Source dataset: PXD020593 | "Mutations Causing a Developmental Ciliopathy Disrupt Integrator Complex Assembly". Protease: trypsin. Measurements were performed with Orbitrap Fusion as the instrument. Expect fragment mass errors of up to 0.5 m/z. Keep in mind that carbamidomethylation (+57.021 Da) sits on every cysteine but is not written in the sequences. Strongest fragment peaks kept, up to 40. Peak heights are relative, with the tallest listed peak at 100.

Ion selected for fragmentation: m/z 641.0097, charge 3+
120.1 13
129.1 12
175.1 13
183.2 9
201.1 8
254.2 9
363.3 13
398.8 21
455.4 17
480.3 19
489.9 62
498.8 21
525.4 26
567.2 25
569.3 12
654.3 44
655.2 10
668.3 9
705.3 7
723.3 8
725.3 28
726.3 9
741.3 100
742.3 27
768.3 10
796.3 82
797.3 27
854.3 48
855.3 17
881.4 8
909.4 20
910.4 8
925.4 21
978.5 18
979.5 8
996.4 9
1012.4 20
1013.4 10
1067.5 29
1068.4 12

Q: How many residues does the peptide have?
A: The peptide is 19 residues long.

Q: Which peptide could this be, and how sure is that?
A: RPSIDVGALSALSSSSAFR
Match probability: 99%

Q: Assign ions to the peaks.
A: 175.1 y1 +R | 480.3 y4 +SAF | 567.2 y5 +S | 654.3 y6 +S | 741.3 y7 +S | 854.3 y8 +L | 925.4 y9 +A | 1012.4 y10 +S | 254.2 b2 +RP | 569.3 b5 +SID | 668.3 b6 +V | 725.3 b7 +G | 363.3 b7++ | 796.3 b8 +A | 398.8 b8++ | 909.4 b9 +L | 455.4 b9++ | 996.4 b10 +S | 498.8 b10++ | 1067.5 b11 +A | 723.3 y7-H2O | 978.5 b10-H2O | 489.9 b10-H2O++ | 525.4 b11-H2O++ | 129.1 a1 | 768.3 a8 | 120.1 F immonium | 655.2 y6 isotope | 726.3 b7 isotope | 742.3 y7 isotope | 797.3 b8 isotope | 855.3 y8 isotope | 910.4 b9 isotope | 979.5 b10-H2O isotope | 1013.4 y10 isotope | 1068.4 b11 isotope

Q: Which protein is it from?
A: Protein split ends (spen, Q8SX83, Drosophila melanogaster), residues 1165 to 1183.

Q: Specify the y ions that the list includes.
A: y1, y4, y5, y6, y7, y8, y9 and y10.

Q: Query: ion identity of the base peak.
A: What appears at m/z 741.3 is y7, namely the last 7 residues (SSSSAFR), charge 1+.